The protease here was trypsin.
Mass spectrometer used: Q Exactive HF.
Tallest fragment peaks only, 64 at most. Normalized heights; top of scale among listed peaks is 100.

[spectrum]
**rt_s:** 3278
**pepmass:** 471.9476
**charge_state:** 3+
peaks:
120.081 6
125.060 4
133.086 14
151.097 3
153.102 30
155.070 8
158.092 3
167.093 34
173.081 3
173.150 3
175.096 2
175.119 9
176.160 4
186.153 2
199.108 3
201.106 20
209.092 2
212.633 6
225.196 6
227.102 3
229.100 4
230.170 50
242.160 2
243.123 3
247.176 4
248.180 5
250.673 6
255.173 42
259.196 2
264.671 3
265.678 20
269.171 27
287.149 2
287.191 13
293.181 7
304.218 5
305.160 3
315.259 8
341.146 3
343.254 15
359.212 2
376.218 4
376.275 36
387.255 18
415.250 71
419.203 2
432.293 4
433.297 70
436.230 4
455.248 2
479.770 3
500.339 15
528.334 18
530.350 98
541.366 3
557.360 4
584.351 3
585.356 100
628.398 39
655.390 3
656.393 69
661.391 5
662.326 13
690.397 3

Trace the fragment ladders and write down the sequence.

The neutral mass calculated from the precursor m/z 471.9476 and charge 3+ is 1412.821 Da.

y-ion ladder, read starting at the C-terminus, from H2O plus a proton (19.018):
y1 376.275: +357.257 = K(+229.16)
y2 433.297: +57.022 = G
y3 530.350: +97.053 = P
y4 661.391: +131.041 = M
Intact peptide (MH+) less the final y ion: 752.44 = a stretch of undetermined residues

Take a proton (1.007) as the start and read the b series from the N-terminus:
b1 287.191: +286.184 = G with the terminal +229.16
b2 415.250: +128.059 = Q
b3 528.334: +113.084 = L/I
b4 585.356: +57.022 = G
b5 656.393: +71.037 = A

The complement of y 661.391 lies 97.05 from b 656.393: P

Peptide: [TMT6plex]-GQIGAPMPGK[TMT6plex] | calculated mass: 1412.822 Da. The mass differences alone cannot distinguish L from I.

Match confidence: 99%
Peaks accounted for: 201.106 internal PM-CO; 229.100 internal PM; 230.170 cleaved tag; 259.196 a1; 265.678 y3 2+; 287.191 b1; 376.275 y1; 387.255 a2; 415.250 b2; 433.297 y2; 500.339 a3; 528.334 b3; 530.350 y3; 557.360 a4; 585.356 b4; 628.398 a5; 656.393 b5; 661.391 y4